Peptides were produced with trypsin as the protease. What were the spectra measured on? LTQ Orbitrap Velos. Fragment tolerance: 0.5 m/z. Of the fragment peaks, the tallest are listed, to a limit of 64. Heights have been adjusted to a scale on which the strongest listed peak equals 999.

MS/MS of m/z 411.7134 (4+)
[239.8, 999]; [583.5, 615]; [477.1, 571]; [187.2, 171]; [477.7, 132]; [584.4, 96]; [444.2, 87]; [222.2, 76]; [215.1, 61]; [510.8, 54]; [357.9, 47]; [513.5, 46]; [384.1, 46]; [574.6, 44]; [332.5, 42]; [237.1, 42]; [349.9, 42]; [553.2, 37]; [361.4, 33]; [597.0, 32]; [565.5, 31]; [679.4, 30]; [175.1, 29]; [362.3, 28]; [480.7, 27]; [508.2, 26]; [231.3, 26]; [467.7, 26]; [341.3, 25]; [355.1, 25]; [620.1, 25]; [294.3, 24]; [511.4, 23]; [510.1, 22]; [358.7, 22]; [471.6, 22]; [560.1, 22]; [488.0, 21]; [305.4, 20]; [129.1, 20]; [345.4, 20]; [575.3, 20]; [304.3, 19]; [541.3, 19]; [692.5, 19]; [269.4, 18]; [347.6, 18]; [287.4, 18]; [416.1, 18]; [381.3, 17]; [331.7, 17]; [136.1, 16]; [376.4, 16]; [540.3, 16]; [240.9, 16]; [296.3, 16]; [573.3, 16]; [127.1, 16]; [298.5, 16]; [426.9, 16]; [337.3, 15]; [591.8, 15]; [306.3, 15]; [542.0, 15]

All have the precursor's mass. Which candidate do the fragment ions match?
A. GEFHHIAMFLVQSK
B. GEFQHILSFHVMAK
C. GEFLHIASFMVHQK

Candidate A: GEFHHIAMFLVQSK. Number of matched b and y ions: 12 for A, 3 for B and 4 for C.

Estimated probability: 0.95
Explained peaks:
- b2, 187.2
- y4-NH3, 444.2
- y5, 574.6
- b10-H2O 2+, 583.5